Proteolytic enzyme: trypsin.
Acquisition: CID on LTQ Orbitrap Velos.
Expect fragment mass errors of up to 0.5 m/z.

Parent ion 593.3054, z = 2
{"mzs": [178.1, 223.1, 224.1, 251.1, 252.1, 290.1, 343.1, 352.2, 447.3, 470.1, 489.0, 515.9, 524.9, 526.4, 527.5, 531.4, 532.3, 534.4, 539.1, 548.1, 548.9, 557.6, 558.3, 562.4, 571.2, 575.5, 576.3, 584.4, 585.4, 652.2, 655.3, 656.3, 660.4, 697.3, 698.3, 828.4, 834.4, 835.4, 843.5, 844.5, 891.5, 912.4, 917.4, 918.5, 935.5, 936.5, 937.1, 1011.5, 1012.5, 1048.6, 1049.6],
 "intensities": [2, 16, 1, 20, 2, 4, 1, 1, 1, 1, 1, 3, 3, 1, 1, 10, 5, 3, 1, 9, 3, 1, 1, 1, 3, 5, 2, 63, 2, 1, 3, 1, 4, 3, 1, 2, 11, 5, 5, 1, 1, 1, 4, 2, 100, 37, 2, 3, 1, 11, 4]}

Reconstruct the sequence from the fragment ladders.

The precursor, m/z 593.3054 with charge state 2+, has neutral mass 1184.596 Da.

Series: y; read from: C-terminus; start: water plus a proton (19.018):
y? 531.4: +512.4 = a stretch that the mass alone does not identify
y? 660.4: +129.0 = E
y? 834.4: +174.0 = C(+71.04)
y? 935.5: +101.1 = T
y? 1048.6: +113.1 = L/I
Last y ion to MH+: 137.0 = H

With a proton (1.007) as the starting point, the b ladder from the N-terminus reads:
b2 251.1: +250.1 = a gap that could be H + L/I, or S + Y
b? 655.3: +404.2 = a stretch that the mass alone does not identify
b? 912.4: +257.1 = a gap that could be A + W, or E + K/Q, or R + T
b? 1011.5: +99.1 = V
Subtract the last b ion from the whole peptide (MH+, less water): 156.1 = R

Partial sequence: HLTC[+71.0371]E[257.1 Da]VR. L = Leu or Ile.

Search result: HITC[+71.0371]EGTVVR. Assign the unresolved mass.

GTV weighs 257.138, for the gap of 257.1.
Calculated mass 1184.597 Da; observed 1184.596 Da.

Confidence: high, 99%
Matched peaks: 935.5: y(8)+; 584.4: p-H2O++; 936.5: y(8)+ iso1; 251.1: b(2)+; 223.1: a(2)+; 1048.6: y(9)+; 834.4: y(7)+; 531.4: y(5)+; 835.4: y(7)+ iso1; 1049.6: y(9)+ iso1; 660.4: y(6)+; 917.4: y(8)-H2O+; 524.9: y(9)++; 655.3: b(5)+; 1011.5: b(9)+; 515.9: y(9)-H2O++; 1012.5: b(9)+ iso1; 656.3: b(5)+ iso1; 912.4: b(8)+